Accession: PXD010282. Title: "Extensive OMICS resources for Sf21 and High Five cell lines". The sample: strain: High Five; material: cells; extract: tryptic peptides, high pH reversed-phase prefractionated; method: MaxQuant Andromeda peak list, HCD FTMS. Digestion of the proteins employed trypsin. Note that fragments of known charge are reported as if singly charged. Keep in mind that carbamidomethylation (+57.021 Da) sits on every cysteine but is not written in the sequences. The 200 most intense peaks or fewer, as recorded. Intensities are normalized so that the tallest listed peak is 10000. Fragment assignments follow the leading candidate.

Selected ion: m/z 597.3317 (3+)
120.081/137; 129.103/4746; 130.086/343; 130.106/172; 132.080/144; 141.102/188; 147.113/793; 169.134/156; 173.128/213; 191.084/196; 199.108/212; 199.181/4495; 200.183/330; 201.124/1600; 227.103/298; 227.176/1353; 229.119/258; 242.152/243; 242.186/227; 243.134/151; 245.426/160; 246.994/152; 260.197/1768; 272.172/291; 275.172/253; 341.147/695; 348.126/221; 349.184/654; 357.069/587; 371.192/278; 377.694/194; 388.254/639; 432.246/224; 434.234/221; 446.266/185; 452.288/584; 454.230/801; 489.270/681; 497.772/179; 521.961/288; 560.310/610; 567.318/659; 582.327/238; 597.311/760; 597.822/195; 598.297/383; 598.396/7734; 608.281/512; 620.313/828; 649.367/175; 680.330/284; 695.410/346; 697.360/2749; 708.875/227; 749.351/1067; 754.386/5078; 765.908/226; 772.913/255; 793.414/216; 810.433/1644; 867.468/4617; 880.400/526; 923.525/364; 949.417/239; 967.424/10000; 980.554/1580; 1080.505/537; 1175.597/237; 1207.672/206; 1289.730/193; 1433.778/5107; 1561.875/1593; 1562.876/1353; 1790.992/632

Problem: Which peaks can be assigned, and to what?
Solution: 147.113 is y1 +K, 260.197 is y2 +L, 446.266 is y4 +GE, 560.310 is y5 +N, 754.386 is y7 +GH, 377.694 is y7^2, 867.468 is y8 +I, 434.234 is y8^2, 980.554 is y9 +L, 1207.672 is y11 +NL, 1433.778 is y13 +PE, 1561.875 is y14 +K, 229.119 is b2 +DI, 697.360 is b6, 349.184 is b6^2, 810.433 is b7 +L, 923.525 is b8 +L, 765.908 is b14^2, 129.103 is y1-H2O, 130.086 is y1-NH3, 242.186 is y2-H2O, 708.875 is y13-NH3^2, 772.913 is y14-NH3^2, 680.330 is b6-NH3, 793.414 is b7-NH3, 201.124 is a2, 199.108 is internal-PE-CO, 199.181 is internal-LL-CO, 227.103 is internal-PE, 227.176 is internal-LL, 243.134 is internal-EL, 341.147 is internal-PEN, 454.230 is internal-PENL, 567.318 is internal-PENLL, 130.106 is y1-H2O 13C, 200.183 is internal-LL-CO 13C, 1562.876 is y14 13C

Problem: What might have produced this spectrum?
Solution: DIKPENLLIGHNGELK (prob. 0.99)

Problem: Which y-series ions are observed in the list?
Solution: y1, y2, y4, y5, y7, y8, y9, y11, y13 and y14.

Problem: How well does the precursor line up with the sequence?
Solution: The m/z should be 597.3317 in theory, so the error is -0.1 ppm.

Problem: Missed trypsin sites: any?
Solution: Missed cleavages: none.

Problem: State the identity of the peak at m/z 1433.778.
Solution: It is y13 at m/z 1433.778: the last 13 residues (PENLLIGHNGELK), charge 1+.